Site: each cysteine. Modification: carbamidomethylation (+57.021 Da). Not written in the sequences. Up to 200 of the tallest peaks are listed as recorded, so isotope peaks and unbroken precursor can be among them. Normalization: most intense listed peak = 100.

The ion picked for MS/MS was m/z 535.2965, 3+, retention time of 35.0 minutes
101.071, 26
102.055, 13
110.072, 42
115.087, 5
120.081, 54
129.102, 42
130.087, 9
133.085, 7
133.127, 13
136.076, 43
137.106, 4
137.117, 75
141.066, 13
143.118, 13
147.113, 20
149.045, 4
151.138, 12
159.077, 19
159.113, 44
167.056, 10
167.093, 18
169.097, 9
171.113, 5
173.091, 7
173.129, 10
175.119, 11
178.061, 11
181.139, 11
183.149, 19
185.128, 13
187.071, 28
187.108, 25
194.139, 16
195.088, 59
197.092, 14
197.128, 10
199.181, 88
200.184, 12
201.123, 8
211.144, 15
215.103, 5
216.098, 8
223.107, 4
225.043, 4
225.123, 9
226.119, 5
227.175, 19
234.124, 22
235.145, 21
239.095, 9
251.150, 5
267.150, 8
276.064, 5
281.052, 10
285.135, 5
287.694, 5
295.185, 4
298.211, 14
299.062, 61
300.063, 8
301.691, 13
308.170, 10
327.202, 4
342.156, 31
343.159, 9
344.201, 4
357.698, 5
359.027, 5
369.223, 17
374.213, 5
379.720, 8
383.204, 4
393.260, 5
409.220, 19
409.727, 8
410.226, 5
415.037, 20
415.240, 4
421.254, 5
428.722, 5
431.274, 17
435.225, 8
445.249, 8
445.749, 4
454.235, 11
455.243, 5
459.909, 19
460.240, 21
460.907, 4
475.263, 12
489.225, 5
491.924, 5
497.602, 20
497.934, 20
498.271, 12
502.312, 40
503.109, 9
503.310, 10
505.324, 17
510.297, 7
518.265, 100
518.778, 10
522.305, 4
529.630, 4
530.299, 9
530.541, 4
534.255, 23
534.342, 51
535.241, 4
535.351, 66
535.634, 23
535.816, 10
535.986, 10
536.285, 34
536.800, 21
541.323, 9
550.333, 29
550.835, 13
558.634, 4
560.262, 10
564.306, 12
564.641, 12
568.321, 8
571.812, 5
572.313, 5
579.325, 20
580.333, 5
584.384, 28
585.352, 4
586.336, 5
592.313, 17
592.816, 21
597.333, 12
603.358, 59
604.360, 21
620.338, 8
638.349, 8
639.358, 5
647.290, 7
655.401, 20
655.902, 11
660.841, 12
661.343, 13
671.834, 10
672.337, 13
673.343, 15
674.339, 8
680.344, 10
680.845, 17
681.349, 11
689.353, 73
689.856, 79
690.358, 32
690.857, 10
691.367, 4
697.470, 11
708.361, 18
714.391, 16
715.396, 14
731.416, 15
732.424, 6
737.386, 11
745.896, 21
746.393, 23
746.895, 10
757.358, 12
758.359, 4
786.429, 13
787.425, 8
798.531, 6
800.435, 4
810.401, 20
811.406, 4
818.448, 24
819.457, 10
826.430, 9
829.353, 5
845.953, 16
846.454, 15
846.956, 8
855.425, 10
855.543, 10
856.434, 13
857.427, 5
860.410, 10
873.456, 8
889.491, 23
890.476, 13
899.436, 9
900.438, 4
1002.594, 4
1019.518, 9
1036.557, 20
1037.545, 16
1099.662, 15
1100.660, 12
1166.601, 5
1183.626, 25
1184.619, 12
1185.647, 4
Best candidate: IIGHFFASQTAQRK - confident
Chemical formula: C73H114N22O19 | Calculated monoisotopic mass: 1602.8631 Da | Mass error: +2.9 ppm | Protein match: Insulin-like growth factor 2 mRNA-binding protein 2 (IGF2BP2, Q9Y6M1) | Position in protein: 561-574 | Neutral mass: 1602.868 Da | Residues the ladder does not order: Q12-R13
Annotated peaks: immonium Q 101.071, immonium H 110.072, immonium F 120.081, y1-H2O 129.102, y1-NH3 130.087, y1 147.113, a2 199.181, a2 13C 200.184, b2 227.175, internal IGH 308.170, internal GHF 342.156, internal GHF 13C 343.159, y6-NH3++ 357.698, a4 393.260, b4 421.254, y3 431.274, y8++ 445.249, y8++ 13C 445.749, internal IGHF 455.243, y12+++ 459.909, y12+++ 13C 460.240, internal GHFF 489.225, y13+++ 497.602, y13+++ 13C 497.934, y13+++ 13C2 498.271, y4 502.312, y4 13C 503.310, y9++ 518.778, b5 568.321, y5-H2O 585.352, y5-NH3 586.336, y10++ 592.313, y10++ 13C 592.816, y5 603.358, y5 13C 604.360, y11++ 660.841, y11++ 13C 661.343, y12-H2O++ 680.344, y12-NH3++ 680.845, y12-NH3++ 13C 681.349, y12++ 689.353, y12++ 13C 689.856, y12++ 13C2 690.358, y12++ 13C3 690.857, y6-NH3 714.391, y6-NH3 13C 715.396, y6 731.416, y6 13C 732.424, y13-NH3++ 737.386, y13++ 745.896, y13++ 13C 746.393, y13++ 13C2 746.895, b7 786.429, y7-H2O 800.435, y7 818.448, y7 13C 819.457, b8 873.456, y8 889.491, y9-NH3 1019.518, y9 1036.557, y10-NH3 1166.601, y10 1183.626, y10 13C 1184.619

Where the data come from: In terms of species, the sample is from Homo sapiens. Sample conditions: extract: whole proteome; method: triplex SILAC (light/medium/heavy), basic reversed-phase fractionation, Q Exactive; silac mix: light DMSO, medium lenalidomide 1 uM, heavy lenalidomide 10 uM; fraction: 11. Digest: trypsin. The peptide ions were fragmented by HCD.